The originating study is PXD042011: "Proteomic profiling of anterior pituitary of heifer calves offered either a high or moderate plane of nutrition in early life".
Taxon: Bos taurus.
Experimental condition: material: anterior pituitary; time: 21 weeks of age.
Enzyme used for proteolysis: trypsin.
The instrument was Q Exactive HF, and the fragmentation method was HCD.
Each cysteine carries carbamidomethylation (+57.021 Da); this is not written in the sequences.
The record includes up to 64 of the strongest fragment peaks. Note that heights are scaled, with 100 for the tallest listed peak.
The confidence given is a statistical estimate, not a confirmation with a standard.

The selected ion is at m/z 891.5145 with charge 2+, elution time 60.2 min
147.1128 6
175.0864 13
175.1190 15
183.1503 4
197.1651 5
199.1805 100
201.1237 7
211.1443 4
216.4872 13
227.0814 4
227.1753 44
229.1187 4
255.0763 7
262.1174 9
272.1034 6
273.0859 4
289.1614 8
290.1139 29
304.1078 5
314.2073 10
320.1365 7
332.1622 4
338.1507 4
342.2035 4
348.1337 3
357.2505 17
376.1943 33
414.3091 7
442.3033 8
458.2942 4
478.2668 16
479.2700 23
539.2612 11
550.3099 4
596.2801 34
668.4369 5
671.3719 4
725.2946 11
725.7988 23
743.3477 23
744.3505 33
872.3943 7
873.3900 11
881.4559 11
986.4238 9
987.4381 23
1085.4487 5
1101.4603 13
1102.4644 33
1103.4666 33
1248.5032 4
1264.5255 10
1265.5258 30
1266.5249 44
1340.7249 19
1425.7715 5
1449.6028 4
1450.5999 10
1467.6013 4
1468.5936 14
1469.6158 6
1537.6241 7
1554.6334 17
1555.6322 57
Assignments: 147.1128 is y1+ +K; 357.2505 is y3+ +PL; 458.2942 is y4+ +T; 668.4369 is y6+ +PI; 1340.7249 is y13+; 442.3033 is b4+; 1425.7715 is b14+; 414.3091 is a4+
Peptide: KISLPGQMTGTPITPLK 90%
Calculated mass: 1781.0121 Da | Precursor mass error: +1.3 ppm | Intensity explained: 7% | Bonds covered: 5 of 16 | Precursor neutral mass: 1781.014 Da | Residues the ladder does not order: K1-L4, P5-T11, P12-I13, P15-L16
Another precursor seems to contribute: LISWYDNEYGYSNR, 2+, precursor 890.40. Ions: 175.1190 is y1+; 227.1753 is b2+; 289.1614 is y2+; 314.2073 is b3+; 376.1943 is y3+; 539.2612 is y4+; 596.2801 is y5+